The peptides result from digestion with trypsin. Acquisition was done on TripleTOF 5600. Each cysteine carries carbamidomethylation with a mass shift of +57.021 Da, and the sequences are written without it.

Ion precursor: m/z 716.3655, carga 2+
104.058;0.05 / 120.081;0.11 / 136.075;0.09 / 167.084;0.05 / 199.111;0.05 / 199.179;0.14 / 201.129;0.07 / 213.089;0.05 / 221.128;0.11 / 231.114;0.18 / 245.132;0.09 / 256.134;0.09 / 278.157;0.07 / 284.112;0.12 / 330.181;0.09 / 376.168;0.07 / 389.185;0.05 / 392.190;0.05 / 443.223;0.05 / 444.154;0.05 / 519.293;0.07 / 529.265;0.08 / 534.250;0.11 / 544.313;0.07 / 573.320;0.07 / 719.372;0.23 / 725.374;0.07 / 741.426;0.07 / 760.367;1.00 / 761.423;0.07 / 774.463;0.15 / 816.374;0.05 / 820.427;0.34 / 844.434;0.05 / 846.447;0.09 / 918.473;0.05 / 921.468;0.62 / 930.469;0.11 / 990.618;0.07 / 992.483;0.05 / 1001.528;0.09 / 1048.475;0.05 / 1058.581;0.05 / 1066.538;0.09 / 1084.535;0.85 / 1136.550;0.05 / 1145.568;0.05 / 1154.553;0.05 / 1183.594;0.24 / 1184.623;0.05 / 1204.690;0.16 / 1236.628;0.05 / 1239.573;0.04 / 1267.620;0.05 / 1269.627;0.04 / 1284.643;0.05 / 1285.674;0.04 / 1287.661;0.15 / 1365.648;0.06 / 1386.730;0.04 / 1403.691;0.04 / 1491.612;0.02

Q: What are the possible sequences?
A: FTVYTTAELQMK (prob. 0.99)

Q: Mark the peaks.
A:
120.081	F immonium
136.075	Y immonium
221.128	a2
231.114	b2-H2O
278.157	y2
330.181	b3-H2O
389.185	y3-NH3
519.293	y4
534.250	y9-NH3++
719.372	y6
820.427	y7
921.468	y8
1084.535	y9
1136.550	b10-H2O
1154.553	b10
1183.594	y10
1284.643	y11

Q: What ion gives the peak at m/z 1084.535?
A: mz=1084.535; ion=y9; description=the last 9 residues (YTTAELQMK), charge 1+

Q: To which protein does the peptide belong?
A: Sperm acrosome membrane-associated protein 1 (SPACA1, D5K8A9), residues 197 to 208.